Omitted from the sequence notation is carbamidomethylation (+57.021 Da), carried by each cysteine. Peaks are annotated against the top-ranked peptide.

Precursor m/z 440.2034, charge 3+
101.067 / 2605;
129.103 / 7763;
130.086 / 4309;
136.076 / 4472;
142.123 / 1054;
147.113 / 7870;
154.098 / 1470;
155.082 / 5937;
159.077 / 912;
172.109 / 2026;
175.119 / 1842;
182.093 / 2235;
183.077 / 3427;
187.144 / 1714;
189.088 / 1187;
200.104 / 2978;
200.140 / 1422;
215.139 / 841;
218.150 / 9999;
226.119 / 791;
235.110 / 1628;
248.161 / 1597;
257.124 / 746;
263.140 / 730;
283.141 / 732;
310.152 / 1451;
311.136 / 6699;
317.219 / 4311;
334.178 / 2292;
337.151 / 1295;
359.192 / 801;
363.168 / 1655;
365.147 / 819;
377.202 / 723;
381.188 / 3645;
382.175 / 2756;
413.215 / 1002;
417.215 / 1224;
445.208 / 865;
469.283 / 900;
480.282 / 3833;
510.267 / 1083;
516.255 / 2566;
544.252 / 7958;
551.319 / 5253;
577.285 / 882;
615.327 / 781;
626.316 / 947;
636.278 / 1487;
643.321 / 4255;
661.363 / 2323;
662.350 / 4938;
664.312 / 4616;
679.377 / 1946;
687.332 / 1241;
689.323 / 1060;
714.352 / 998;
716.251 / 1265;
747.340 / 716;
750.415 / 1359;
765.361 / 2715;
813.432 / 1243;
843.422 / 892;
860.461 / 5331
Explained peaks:
147.11: y1
413.22: y3
510.27: y4
129.10: y1-H2O
130.09: y1-NH3
334.18: a3
Proposed peptide: TM[+15.9949]LDSSASPHEK (confidence 0.90)
PTMs: oxidation on M2 | Theoretical neutral mass: 1317.5871 Da | Explained intensity: 15% | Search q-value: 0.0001 | Measured neutral mass: 1317.588 Da
Further peaks fit a co-eluting peptide: QAQAYVAK, 2+, precursor 439.74. Ions: b2 200.10, y2 218.15, y3 317.22, y4 480.28, y5 551.32, y6 679.38, y7 750.42

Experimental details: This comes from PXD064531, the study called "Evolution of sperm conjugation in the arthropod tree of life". Recorded for this sample: organism: Cuerna striata; material: spermatostyles (pooled from several males); extract: SDS-PAGE gel slice, in-gel tryptic digest; fraction: gel slice 2. Proteolysis: trypsin. Acquired on Orbitrap Fusion Lumos.